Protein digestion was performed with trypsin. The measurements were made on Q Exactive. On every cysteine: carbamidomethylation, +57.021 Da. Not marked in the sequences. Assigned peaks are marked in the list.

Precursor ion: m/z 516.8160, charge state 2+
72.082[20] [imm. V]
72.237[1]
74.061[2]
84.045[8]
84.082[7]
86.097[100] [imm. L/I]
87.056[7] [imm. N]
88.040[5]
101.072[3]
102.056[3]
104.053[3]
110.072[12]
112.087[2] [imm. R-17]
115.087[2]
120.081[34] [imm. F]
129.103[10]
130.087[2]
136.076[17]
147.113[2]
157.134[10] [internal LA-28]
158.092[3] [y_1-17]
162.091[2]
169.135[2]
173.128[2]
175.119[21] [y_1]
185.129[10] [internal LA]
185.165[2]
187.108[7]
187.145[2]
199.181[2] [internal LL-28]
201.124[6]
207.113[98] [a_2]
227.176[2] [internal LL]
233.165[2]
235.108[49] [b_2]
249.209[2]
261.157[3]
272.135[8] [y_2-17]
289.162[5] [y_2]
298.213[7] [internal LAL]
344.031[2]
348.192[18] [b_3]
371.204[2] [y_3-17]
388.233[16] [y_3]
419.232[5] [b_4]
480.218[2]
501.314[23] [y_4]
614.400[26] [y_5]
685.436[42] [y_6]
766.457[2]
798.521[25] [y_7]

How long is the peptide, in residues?
Residue count: 9.

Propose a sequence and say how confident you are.
SFLALLVNR
Assignment confidence: very high, 99%
Not ruled out: none close

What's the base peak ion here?
Peak m/z 86.097 -> imm. L/I: the immonium ion of leucine or isoleucine.

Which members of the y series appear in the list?
y1, y2, y3, y4, y5, y6 and y7.

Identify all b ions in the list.
b2, b3 and b4.

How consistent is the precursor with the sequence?
Expected m/z 516.8137; deviation +4.5 ppm.